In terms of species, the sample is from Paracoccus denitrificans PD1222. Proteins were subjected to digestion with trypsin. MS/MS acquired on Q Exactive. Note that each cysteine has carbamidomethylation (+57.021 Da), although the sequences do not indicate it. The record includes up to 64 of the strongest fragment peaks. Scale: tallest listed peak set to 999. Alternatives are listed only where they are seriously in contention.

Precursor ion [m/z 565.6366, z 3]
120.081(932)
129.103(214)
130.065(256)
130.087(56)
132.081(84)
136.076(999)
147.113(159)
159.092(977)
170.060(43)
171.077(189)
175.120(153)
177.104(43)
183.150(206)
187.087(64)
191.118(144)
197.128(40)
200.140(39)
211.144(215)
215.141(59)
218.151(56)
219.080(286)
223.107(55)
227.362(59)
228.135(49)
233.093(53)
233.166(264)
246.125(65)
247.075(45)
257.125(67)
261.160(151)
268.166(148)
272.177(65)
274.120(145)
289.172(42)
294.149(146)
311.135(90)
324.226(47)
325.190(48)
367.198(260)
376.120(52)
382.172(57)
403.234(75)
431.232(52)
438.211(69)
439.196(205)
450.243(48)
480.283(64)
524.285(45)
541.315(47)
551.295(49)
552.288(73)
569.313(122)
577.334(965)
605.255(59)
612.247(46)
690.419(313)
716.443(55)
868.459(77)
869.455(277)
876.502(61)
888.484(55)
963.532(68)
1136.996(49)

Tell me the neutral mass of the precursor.
Multiplying (m/z − 1.00728) by 3 gives a neutral mass of 1693.888 Da.

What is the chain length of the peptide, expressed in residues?
Length: 15 residues.

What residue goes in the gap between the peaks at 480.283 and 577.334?
The residue mass of proline (P) is 97.053, which matches the gap of 97.051.

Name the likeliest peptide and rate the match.
QQAAGIYSWLPLGYK
Match probability: 0.99

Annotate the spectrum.
- y1-H2O, 129.103
- y1-NH3, 130.087
- immonium Y, 136.076
- y1, 147.113
- immonium W, 159.092
- int. LP-CO, 183.150
- int. LP, 211.144
- int. SW-CO, 246.125
- b2, 257.125
- int. PLG, 268.166
- int. SW, 274.120
- y5²⁺, 289.172
- b3-NH3, 311.135
- y3, 367.198
- b4-NH3, 382.172
- int. PLGY, 431.232
- b5-H2O, 438.211
- b5-NH3, 439.196
- y4, 480.283
- b6-H2O, 551.295
- b6, 569.313
- y5, 577.334
- y6, 690.419
- y7, 876.502
- y8, 963.532

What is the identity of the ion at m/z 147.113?
m/z 147.113 is y1: the last residue (K), charge 1+.

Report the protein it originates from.
Proline--tRNA ligase (proS, A1B1L0), residues 34 to 48.

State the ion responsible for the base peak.
m/z 136.076 = immonium Y; the immonium ion of tyrosine.

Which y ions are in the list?
y1, y3, y4, y5, y6, y7 and y8.